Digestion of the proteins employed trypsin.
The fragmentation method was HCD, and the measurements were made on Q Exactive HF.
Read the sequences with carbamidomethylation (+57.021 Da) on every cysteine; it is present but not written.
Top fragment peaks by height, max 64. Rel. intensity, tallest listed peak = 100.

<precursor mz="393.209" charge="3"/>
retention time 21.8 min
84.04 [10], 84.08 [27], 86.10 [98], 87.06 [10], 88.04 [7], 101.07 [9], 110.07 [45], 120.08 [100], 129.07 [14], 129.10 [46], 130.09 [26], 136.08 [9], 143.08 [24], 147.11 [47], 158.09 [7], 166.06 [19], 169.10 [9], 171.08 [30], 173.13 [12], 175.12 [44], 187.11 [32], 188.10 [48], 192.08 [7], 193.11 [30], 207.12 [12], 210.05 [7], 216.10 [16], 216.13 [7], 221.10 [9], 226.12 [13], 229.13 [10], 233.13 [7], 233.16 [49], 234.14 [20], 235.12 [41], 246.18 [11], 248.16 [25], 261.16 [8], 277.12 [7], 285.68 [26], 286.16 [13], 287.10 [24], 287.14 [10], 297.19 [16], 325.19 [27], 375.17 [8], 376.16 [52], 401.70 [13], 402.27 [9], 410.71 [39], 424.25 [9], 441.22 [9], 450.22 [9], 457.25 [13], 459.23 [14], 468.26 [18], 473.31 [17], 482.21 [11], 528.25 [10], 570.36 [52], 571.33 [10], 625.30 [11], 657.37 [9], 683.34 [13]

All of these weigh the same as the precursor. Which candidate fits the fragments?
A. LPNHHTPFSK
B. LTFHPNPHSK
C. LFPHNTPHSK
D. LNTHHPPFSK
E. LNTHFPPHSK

C, that is, LFPHNTPHSK. Matched b and y fragment ions: 3 for A, 3 for B, 7 for C, 2 for D and 3 for E.

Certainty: 0.99
Peaks accounted for: immonium F 120.08 | immonium L/I 86.10 | a2 233.16 | y1 147.11 | y1-H2O 129.10 | immonium H 110.07 | y7++ 410.71 | immonium K-NH3 84.08 | y1-NH3 130.09 | y2 234.14 | y4 468.26 | y8++ 459.23 | y4-NH3++ 226.12 | y6 683.34 | y7-H2O++ 401.70 | immonium N 87.06 | b2 261.16 | y2-H2O 216.13